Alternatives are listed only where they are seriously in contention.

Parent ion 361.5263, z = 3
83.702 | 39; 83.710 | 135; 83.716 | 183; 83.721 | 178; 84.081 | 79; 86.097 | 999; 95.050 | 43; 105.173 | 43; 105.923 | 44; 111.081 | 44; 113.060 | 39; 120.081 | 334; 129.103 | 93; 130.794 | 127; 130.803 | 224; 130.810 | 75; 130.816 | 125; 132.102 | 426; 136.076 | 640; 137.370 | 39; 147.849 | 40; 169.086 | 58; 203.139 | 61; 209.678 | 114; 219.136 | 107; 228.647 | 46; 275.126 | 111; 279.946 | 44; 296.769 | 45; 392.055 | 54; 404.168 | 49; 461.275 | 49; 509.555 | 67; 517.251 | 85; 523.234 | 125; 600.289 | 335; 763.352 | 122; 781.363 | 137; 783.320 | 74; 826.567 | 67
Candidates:
* HHEITYVAL, probability 0.99
Mods: none; Precursor error: +1.3 ppm; Share of listed intensity explained: 52%; Backbone bonds with an ion: 6 of 8; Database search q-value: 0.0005; Protein: eIF-2-alpha kinase GCN2 (EIF2AK4, Q9P2K8); Protein positions: 1445-1453; Order not shown by the fragments: T5-Y6
Assigned peaks: {"imm L/I": 86.097, "y1": 132.102, "imm Y": 136.076, "y2": 203.139, "b2": 275.126, "b3": 404.168, "b4": 517.251, "b5-H2O": 600.289, "b6-H2O": 763.352, "b6": 781.363}

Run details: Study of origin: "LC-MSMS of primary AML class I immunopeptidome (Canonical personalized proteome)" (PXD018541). Sample species: Homo sapiens. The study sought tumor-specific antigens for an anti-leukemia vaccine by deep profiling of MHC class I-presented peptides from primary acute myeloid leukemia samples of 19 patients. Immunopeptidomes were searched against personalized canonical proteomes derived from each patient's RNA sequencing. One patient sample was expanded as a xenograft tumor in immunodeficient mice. Sample conditions: material: leukemic blasts; clinical group: acute myeloid leukemia; extract: MHC class I peptides. Enzyme field: none; sample not digested. Instrument used: Q Exactive HF.